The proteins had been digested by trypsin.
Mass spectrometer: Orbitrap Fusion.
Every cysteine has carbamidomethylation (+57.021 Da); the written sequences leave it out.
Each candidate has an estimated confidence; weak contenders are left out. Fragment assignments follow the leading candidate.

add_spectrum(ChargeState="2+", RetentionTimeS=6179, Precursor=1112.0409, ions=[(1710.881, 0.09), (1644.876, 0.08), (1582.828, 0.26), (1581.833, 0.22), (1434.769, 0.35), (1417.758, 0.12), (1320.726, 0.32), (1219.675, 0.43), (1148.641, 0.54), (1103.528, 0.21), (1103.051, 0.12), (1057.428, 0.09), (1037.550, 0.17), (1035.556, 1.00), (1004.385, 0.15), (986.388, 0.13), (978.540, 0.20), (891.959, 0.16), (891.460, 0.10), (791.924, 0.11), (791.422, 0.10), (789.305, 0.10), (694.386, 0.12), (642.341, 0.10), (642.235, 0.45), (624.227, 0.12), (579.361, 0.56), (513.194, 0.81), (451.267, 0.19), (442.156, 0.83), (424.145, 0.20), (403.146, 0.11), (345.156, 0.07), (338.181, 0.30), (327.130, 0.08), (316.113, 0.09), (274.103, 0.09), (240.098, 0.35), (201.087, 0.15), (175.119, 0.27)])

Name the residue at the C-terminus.
R, that is, arginine.

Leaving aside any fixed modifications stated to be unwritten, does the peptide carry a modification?
Yes, as follows: cyclisation to pyroglutamate on the N-terminus.

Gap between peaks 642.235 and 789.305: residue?
Subtraction gives 147.070, which matches the residue mass of phenylalanine (F) (147.068).

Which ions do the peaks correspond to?
175.119: y1 +R, 338.181: y2 +Y, 451.267: y3 +I, 579.361: y4 +K, 694.386: y5 +D, 978.540: y8 +GNI, 1035.556: y9 +G, 1148.641: y10 +L, 1219.675: y11 +A, 1320.726: y12 +T, 1434.769: y13 +N, 1581.833: y14 +F, 791.422: y14(2+), 1710.881: y15 +E, 891.460: y16(2+) +A, 240.098: b2 +[-17.0265]-QQ, 327.130: b3 +S, 442.156: b4 +D, 513.194: b5 +A, 642.235: b6 +E, 789.305: b7 +F, 424.145: b4-18, 624.227: b6-18, 986.388: b9-18, 1057.428: b10-18, 1103.528: prec-17(2+), 201.087: internal-AE, 274.103: internal-SDA, 316.113: internal-DAE, 403.146: internal-SDAE, 791.924: y14(2+) isotope, 891.959: y16(2+) isotope, 1582.828: y14 isotope

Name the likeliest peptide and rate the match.
[-17.0265]-QQSDAEFNTALGGNIDKIYR - confident